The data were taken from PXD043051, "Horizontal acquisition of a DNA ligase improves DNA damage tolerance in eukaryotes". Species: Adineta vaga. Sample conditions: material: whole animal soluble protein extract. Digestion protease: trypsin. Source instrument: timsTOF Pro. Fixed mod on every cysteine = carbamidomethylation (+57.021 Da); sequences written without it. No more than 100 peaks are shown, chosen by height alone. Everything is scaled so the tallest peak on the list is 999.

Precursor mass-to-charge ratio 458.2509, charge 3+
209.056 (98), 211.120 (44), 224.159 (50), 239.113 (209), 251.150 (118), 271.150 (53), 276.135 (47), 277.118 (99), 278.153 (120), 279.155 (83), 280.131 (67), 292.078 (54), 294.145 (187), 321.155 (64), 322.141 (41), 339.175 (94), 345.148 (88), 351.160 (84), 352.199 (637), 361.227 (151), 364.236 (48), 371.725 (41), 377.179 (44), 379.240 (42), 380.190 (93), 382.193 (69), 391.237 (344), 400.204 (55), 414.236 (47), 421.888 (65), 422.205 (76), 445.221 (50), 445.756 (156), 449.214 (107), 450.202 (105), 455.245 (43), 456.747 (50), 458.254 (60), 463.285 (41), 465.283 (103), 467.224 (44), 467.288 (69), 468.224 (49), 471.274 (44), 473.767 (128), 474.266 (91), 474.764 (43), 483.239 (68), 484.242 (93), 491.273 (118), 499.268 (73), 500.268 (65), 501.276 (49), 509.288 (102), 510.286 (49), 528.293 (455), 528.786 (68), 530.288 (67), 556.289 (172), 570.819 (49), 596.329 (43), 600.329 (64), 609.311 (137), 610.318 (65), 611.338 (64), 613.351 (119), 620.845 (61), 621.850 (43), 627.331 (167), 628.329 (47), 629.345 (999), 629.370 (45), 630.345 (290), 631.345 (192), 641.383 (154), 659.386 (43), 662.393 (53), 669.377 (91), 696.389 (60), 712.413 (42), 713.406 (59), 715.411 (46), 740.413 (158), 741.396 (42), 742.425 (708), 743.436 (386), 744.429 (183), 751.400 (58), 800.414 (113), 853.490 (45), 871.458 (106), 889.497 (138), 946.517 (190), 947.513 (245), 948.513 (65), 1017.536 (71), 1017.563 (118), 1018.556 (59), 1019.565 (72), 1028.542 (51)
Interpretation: NQIAGFITHLMK
Reliability: almost certain, 99%
Mods: none
Molecular formula: C62H101N17O16S
Calculated mass: 1371.7333 Da
Mass error: -1.8 ppm
Matched intensity: 46%
Measured neutral mass: 1371.731 Da
Order not shown by the fragments: N1-I3, M11-K12
Fragment assignments: 278.153: y2, 391.237: y3, 528.293: y4, 629.345: y5, 742.425: y6, 371.725: y6^2+, 889.497: y7, 946.517: y8, 473.767: y8^2+, 1017.563: y9, 509.288: y9^2+, 484.242: b5, 510.286: y4-H2O, 611.338: y5-H2O, 620.845: y11-H2O^2+, 467.224: b5-NH3, 483.239: b9-NH3^2+, 458.254: precursor^3+, 276.135: int. AGF, 352.199: int. ITH, 382.193: int. HLM, 465.283: int. ITHL, 499.268: int. FITH, 474.266: y8^2+ isotope, 474.764: y8^2+ 2nd isotope, 630.345: y5 isotope, 631.345: y5 2nd isotope